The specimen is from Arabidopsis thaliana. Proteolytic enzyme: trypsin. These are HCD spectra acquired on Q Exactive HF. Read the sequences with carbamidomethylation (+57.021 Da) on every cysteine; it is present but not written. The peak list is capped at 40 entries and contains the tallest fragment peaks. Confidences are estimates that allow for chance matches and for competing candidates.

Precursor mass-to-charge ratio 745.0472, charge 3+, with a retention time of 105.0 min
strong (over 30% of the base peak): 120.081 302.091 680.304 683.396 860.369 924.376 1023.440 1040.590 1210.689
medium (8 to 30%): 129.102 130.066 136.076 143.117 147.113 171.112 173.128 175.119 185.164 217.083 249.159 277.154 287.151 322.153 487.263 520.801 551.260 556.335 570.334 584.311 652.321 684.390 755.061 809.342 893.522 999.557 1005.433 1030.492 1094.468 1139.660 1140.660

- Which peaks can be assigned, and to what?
  175.12: y1 +R | 322.15: y2 +M[Oxidation] | 551.26: y4 +TQ | 680.30: y5 +E | 809.34: y6 +E | 924.38: y7 +D | 1023.44: y8 +V | 1094.47: y9 +A | 584.31: b5 | 683.40: b6 +V | 893.52: b8 +PL | 1040.59: b9 +F | 520.80: b9++ | 1139.66: b10 +V | 570.33: b10++ | 1210.69: b11 +A | 487.26: y4-CH4SO | 860.37: y7-CH4SO | 1005.43: y8-H2O | 173.13: a2 | 143.12: int. VA-CO | 171.11: int. VA | 120.08: imm. F | 1140.66: b10 iso1

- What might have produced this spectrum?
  {"SLFVHVPLFVAVDEETQM[Oxidation]R": "confident"}

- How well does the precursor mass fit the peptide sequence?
  m/z (calc) = 745.0489; error = -2.3 ppm.

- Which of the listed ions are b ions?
  b5, b6, b8, b9, b10 and b11.

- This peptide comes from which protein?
  Pyrrolidone-carboxylate peptidase (AN1_LOCUS4820, A0A654EUU9), residues 187 to 205; the same sequence is also encoded elsewhere (other genes: 2).